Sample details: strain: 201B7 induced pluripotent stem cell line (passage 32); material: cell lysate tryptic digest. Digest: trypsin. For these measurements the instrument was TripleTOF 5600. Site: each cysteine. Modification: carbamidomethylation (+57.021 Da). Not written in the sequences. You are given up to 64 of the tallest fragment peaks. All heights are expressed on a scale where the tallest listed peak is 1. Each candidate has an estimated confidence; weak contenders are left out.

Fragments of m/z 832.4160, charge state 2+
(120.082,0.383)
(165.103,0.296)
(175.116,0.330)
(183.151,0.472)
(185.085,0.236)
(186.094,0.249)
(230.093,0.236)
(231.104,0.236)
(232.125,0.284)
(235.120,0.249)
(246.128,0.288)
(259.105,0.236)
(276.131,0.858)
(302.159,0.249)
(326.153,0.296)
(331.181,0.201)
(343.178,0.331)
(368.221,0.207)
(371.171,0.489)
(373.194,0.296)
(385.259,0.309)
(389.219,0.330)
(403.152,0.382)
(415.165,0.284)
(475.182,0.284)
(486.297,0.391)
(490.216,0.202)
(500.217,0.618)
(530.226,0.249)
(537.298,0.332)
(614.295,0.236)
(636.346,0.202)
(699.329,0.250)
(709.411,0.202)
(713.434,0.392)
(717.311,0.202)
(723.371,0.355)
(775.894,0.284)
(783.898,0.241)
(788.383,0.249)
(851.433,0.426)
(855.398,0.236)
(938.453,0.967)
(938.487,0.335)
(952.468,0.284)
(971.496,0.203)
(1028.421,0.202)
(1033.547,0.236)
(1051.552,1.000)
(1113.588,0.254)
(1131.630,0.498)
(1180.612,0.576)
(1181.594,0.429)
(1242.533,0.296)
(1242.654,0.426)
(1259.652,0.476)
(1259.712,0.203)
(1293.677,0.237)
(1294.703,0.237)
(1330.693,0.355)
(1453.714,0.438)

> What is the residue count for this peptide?
15 residues.

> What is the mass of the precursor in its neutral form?
It is 1662.817 Da, since (m/z − 1.00728) × 2 gives that value.

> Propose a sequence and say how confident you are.
LPCLEISQSVTGFGR (almost certain, 99%)

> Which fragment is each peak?
y10 at 1051.552, y9 at 938.453, internal-PCLE at 500.217, y11 at 1180.612, b3 at 371.171, a2 at 183.151, y13 at 1453.714, y8 at 851.433, immonium F at 120.082, y7 at 723.371, a3 at 343.178, y1 at 175.116, y14^2 at 775.894, y12 at 1293.677, y10-18 at 1033.547, y6 at 636.346

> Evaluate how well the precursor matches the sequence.
The expected m/z is 832.4272, making the error -13.5 ppm.

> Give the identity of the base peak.
mz=1051.552; ion=y10; description=the last 10 residues (ISQSVTGFGR), charge 1+